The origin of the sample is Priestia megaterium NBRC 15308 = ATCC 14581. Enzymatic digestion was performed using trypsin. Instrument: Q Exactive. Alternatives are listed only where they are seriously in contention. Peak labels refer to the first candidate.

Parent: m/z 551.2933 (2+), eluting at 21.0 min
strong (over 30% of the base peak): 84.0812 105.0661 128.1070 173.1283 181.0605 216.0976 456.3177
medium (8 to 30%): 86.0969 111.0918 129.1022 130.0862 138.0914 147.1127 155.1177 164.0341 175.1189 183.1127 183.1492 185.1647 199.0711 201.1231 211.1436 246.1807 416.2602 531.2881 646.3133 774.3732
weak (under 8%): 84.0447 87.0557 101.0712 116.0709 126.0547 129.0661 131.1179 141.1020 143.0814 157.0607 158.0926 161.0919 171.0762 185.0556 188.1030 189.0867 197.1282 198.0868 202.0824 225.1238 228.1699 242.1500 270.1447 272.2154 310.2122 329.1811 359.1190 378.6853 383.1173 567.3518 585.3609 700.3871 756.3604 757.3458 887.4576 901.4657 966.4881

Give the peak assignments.
y1 = 147.1127, y2 = 246.1807, y4 = 456.3177, y5 = 585.3609, y6 = 700.3871, y8 = 901.4657, b2 = 201.1231, y1-H2O = 129.1022, y1-NH3 = 130.0862, y2-H2O = 228.1699, y5-H2O = 567.3518, b2-H2O = 183.1127, b3-H2O = 270.1447, a2 = 173.1283, int(PLV) = 310.2122, int(NDE) = 359.1190, imm E-H2O = 84.0447, imm K-NH3 = 84.0812, imm L/I = 86.0969, imm N = 87.0557

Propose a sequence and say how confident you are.
1) VTSNDEPLVK	confident, 99%
Apparently also in the isolation window: SQIQDDQLR (2+), giving y1 = 175.1189, b2 = 216.0976, b3 = 329.1811, y3 = 416.2602, y4 = 531.2881, y5 = 646.3133, y6 = 774.3732, y7 = 887.4576